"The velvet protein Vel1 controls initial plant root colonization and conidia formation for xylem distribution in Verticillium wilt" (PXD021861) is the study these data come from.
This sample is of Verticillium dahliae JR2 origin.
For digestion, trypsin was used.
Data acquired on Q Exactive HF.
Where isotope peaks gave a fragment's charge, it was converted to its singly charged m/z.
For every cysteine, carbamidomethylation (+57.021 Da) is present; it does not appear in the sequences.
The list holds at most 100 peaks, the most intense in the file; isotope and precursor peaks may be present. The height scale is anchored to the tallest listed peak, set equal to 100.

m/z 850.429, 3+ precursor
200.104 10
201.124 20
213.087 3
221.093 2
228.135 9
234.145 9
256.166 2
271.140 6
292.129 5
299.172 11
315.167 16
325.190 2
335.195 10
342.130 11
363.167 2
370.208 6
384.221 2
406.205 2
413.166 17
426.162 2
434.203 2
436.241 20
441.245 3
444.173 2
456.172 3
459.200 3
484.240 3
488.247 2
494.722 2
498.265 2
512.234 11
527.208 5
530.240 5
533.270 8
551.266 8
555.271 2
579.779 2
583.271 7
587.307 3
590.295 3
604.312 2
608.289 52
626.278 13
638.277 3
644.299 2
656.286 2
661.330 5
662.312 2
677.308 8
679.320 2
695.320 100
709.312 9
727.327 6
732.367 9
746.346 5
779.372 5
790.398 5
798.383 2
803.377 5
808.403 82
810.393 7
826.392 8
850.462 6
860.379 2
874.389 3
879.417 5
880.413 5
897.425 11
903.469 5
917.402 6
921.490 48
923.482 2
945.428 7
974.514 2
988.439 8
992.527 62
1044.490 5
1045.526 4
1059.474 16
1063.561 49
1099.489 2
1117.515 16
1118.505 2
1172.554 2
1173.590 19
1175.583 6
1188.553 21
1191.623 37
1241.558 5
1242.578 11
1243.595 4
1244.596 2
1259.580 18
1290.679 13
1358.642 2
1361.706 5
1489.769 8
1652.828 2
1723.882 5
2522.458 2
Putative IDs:
#1 SINPDEAVAYGAAVQAAILSGDTTSK (confident)
Modifications: none
Calculated monoisotopic mass: 2548.2657 Da
Share of listed intensity explained: 82%
Bonds covered: 21 of 25
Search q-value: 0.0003
Source protein: Hsp70-like protein (BJF96_g302, A0A2J8E5I6)
Position in protein: 363-388
Taxon: Verticillium dahliae
Precursor neutral mass: 2548.265 Da
Order not shown by the fragments: S1-I2, P4-E6, S25-K26
Marked peaks:
m/z 695.320: y(7)
m/z 808.403: y(8)
m/z 992.527: y(10)
m/z 608.289: y(6)
m/z 1063.561: y(11)
m/z 921.490: y(9)
m/z 1191.623: y(12)
m/z 1188.553: b(12)
m/z 201.124: b(2)
m/z 436.241: y(4)
m/z 1173.590: y(12)-H2O
m/z 1259.580: b(13)
m/z 413.166: int PDEA
m/z 1117.515: b(11)
m/z 315.167: b(3)
m/z 1290.679: y(13)
m/z 342.130: int PDE
m/z 897.425: b(9)
m/z 299.172: int AVQ
m/z 512.234: int PDEAV
m/z 1242.578: b(13)-NH3
m/z 200.104: int QA
m/z 335.195: y(3)
m/z 234.145: y(2)
m/z 228.135: int IN
m/z 709.312: b(7)-H2O
m/z 826.392: b(8)
m/z 551.266: y(5)
m/z 1489.769: y(16)
m/z 677.308: y(7)-H2O
m/z 583.271: int PDEAVA
m/z 370.208: int AAVQ
m/z 271.140: int QAA
m/z 727.327: b(7)
m/z 1241.558: b(13)-H2O
m/z 1361.706: y(14)
m/z 790.398: y(8)-H2O
m/z 292.129: int AYG
m/z 880.413: b(9)-NH3
m/z 879.417: b(9)-H2O
m/z 903.469: y(9)-H2O
m/z 1723.882: y(18)
m/z 213.087: int PD
m/z 456.172: int NPDE
m/z 587.307: y(12)-H2O^2
m/z 638.277: b(6)-H2O
m/z 1652.828: y(17)
m/z 974.514: y(10)-H2O
m/z 656.286: b(6)
m/z 1099.489: b(11)-H2O
m/z 1358.642: b(14)
m/z 384.221: int QAAI
m/z 221.093: int YG
m/z 488.247: y(10)-NH3^2
m/z 363.167: int AYGA
m/z 256.166: int AAI